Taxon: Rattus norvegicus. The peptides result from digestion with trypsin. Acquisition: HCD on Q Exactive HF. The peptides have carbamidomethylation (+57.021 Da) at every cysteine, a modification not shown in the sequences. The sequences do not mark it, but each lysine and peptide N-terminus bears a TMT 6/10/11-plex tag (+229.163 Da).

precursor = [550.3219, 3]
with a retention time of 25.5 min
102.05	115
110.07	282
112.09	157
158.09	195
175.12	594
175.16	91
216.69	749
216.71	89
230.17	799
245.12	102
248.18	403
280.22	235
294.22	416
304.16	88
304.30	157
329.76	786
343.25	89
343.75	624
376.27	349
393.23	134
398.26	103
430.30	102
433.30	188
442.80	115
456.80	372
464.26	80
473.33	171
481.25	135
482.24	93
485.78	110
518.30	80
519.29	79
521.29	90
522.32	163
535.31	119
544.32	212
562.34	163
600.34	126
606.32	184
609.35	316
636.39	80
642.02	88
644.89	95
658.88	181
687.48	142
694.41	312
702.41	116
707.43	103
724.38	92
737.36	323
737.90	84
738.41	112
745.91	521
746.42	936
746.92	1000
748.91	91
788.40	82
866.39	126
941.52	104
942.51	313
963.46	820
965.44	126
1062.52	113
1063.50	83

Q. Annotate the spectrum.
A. {"102.05": "imm(E)", "112.09": "imm(R-NH3)", "158.09": "y1-NH3", "175.12": "y1", "230.17": "cleaved tag", "245.12": "y2-NH3", "294.22": "b1²⁺", "343.75": "b2²⁺", "456.80": "b4²⁺", "482.24": "y9²⁺", "519.29": "y5", "522.32": "b5²⁺", "544.32": "parent-H2O³⁺", "600.34": "b7-H2O²⁺", "606.32": "y6", "609.35": "b7²⁺", "658.88": "b8²⁺", "694.41": "b9²⁺", "737.36": "y7", "866.39": "y8", "963.46": "y9", "1062.52": "y10"}

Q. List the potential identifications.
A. KVPEMSSVASR
Probability: 99%

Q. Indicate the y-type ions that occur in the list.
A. y1, y5, y6, y7, y8, y9 and y10.

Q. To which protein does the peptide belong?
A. Inositol hexakisphosphate and diphosphoinositol-pentakisphosphate kinase (Ppip5k2, A0ABK0LQY2), residues 1159 to 1169 (shared; other genes: 1).